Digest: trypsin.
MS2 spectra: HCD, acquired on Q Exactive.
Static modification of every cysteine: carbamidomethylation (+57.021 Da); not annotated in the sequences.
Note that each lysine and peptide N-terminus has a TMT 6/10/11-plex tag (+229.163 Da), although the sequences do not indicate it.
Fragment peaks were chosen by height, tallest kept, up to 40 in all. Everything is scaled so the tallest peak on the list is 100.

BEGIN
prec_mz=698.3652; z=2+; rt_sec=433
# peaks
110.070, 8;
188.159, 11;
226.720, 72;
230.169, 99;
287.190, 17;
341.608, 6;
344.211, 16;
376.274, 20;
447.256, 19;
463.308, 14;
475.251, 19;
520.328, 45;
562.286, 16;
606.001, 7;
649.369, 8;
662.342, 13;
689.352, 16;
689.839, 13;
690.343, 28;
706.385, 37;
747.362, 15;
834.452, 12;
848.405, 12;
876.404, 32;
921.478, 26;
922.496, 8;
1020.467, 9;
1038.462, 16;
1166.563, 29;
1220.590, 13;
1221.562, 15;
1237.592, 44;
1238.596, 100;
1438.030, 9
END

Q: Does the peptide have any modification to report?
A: No, none to report.

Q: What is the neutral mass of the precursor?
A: It comes to 1394.716 Da, via (m/z − 1.00728) × 2.

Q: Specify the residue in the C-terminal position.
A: Lysine, K.

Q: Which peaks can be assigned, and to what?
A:
| m/z | ion |
|---|---|
| 376.274 | y1 |
| 463.308 | y2 |
| 520.328 | y3 |
| 649.369 | y4 |
| 706.385 | y5 |
| 834.452 | y6 |
| 921.478 | y7 |
| 287.190 | b1 |
| 344.211 | b2 |
| 475.251 | b3 |
| 562.286 | b4 |
| 690.343 | b5 |
| 747.362 | b6 |
| 876.404 | b7 |
| 1020.467 | b9 |
| 447.256 | a3 |
| 662.342 | a5 |
| 848.405 | a7 |
| 689.352 | prec-H2O^2 |
| 230.169 | tag ion |
| 922.496 | y7 13C |

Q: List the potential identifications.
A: GGMSQGEGSK (0.99)

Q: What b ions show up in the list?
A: b1, b2, b3, b4, b5, b6, b7 and b9.